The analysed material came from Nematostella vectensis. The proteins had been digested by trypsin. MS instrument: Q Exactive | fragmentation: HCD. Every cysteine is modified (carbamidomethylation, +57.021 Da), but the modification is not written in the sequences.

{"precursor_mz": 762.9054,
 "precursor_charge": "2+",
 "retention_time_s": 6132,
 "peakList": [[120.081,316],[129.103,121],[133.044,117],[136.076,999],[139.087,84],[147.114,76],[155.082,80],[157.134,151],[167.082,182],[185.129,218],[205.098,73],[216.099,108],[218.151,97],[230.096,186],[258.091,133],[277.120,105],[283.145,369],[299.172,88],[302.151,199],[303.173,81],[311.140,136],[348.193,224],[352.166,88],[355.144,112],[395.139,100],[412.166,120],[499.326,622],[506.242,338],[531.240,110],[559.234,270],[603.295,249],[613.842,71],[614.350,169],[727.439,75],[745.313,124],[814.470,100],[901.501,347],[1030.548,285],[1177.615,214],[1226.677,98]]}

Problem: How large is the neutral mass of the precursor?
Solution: The neutral mass is 1523.796 Da, from (m/z − 1.00728) × 2.

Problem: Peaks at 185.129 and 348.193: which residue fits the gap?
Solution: A gap of 163.064 fits tyrosine (Y), residue mass 163.063.

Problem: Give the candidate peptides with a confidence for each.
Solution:
1) LAYFESSIDPALAK, secure

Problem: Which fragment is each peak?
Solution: imm. F = 120.08, y1-H2O = 129.10, imm. Y = 136.08, y1 = 147.11, a2 = 157.13, b2 = 185.13, y2 = 218.15, int FE = 277.12, int YF-CO = 283.15, int YF = 311.14, b3 = 348.19, y5 = 499.33, y6 = 614.35, y7 = 727.44, y8 = 814.47, y9 = 901.50, y10 = 1030.55, y11 = 1177.62

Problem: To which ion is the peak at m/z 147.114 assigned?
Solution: The ion at m/z 147.114 is y1, corresponding to the last residue (K), charge 1+.

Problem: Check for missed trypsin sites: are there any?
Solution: No, none.